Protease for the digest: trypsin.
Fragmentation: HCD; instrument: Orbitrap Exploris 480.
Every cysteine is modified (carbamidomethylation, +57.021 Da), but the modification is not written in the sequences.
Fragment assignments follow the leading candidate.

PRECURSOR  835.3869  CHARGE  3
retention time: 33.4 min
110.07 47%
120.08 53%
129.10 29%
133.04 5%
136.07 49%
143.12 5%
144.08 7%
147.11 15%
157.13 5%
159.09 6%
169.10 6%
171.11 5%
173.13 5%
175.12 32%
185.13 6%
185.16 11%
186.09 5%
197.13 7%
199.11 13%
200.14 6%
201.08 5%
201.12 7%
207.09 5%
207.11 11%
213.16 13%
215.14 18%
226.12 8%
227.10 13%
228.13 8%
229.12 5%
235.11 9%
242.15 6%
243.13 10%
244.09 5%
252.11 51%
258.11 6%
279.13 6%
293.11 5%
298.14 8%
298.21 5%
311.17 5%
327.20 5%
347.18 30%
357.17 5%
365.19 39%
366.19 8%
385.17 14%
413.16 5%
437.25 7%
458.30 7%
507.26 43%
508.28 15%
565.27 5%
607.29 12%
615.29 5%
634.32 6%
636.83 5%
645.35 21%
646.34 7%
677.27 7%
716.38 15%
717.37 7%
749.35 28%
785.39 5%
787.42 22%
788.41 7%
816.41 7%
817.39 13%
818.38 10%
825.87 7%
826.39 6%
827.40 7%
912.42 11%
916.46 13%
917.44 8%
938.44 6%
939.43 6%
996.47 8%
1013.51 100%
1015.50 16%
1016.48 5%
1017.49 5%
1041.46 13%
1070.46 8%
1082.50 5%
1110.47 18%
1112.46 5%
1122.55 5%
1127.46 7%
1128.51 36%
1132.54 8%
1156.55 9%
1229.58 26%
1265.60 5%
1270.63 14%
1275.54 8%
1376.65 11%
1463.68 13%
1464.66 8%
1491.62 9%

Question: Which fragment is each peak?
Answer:
1013.51 → y9
120.08 → imm. F
252.11 → b2
136.07 → imm. Y
110.07 → imm. H
507.26 → y9^2+
365.19 → b3
175.12 → y1
347.18 → b3-H2O
749.35 → b7
1229.58 → y11
787.42 → y7
645.35 → y5
1110.47 → b10-H2O
508.28 → y4
716.38 → y6
385.17 → int(PTAD)
227.10 → int(PE)
199.11 → int(PT)
916.46 → y8
1463.68 → y13
1041.46 → b9
1376.65 → y12
207.11 → int(SF-CO)
912.42 → b8
235.11 → int(SF)
1491.62 → b13
1275.54 → b11
996.47 → y9-NH3
228.13 → int(NI)
298.14 → int(PEA)
1070.46 → y19^2+
677.27 → int(PTADYE)
437.25 → y3
200.14 → int(NI-CO)
634.32 → b6
293.11 → int(YE)
171.11 → int(PT-CO)
201.08 → int(EA)
615.29 → y11^2+
413.16 → int(DPEA)

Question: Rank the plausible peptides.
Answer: HNIPTADYESFTDPEAAHAYVR
Assignment confidence: 0.99

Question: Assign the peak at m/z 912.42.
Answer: The peak at m/z 912.42 belongs to b8, i.e. the first 8 residues (HNIPTADY), charge 1+.

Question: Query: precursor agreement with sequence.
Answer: The calculated m/z is 835.3874, so the error is -0.6 ppm.

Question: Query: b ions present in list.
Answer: b2, b3, b6, b7, b8, b9, b11 and b13.